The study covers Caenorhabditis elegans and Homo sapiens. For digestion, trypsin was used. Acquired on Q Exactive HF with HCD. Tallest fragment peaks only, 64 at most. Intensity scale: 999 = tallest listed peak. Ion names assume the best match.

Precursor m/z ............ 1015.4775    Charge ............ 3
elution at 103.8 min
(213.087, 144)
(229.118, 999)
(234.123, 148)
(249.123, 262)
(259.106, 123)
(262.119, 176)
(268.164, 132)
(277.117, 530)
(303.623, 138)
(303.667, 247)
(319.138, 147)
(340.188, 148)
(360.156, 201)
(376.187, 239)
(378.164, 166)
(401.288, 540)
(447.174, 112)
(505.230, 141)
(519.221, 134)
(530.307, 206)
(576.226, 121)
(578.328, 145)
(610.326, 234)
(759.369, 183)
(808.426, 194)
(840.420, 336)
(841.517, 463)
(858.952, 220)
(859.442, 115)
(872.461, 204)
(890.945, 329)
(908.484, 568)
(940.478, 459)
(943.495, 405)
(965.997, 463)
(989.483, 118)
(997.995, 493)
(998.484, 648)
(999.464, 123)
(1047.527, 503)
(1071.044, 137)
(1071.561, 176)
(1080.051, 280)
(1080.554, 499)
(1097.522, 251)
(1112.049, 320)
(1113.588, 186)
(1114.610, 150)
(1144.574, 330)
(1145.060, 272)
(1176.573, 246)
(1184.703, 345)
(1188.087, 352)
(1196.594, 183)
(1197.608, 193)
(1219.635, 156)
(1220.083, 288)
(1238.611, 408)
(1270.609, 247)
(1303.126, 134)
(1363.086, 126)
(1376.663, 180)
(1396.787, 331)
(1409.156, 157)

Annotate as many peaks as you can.
401.288 y3 +LLR | 1219.635 y10 | 610.326 y10^2 | 840.420 y14^2 | 890.945 y15^2 +T | 940.478 y16^2 +V | 997.995 y17^2 +D | 1047.527 y18^2 +V | 1112.049 y19^2 +E | 1176.573 y20^2 +E | 1220.083 y21^2 +S | 1270.609 y22^2 +T | 229.118 b2 +VE | 376.187 b3 +F | 505.230 b4 +E | 578.328 y10-CH4SO^2 | 808.426 y14-CH4SO^2 | 858.952 y15-CH4SO^2 | 908.484 y16-CH4SO^2 | 965.997 y17-CH4SO^2 | 989.483 y17-NH3^2 | 1080.051 y19-CH4SO^2 | 1144.574 y20-CH4SO^2 | 1188.087 y21-CH4SO^2 | 1238.611 y22-CH4SO^2 | 360.156 internal FET-H2O | 378.164 internal FET | 447.174 internal ETSE | 1080.554 y19-CH4SO^2 M+1

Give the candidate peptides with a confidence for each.
VEFETSEEVDVTPTFDTM[+15.9949]GLREDLLR [90%]

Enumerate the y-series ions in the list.
y3, y10, y14, y15, y16, y17, y18, y19, y20, y21 and y22.

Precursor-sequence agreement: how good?
m/z (calc) = 1015.4850; error = -7.4 ppm.

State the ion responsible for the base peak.
At m/z 229.118 the ion is b2, which denotes the first 2 residues (VE), charge 1+.

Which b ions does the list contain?
b2, b3 and b4.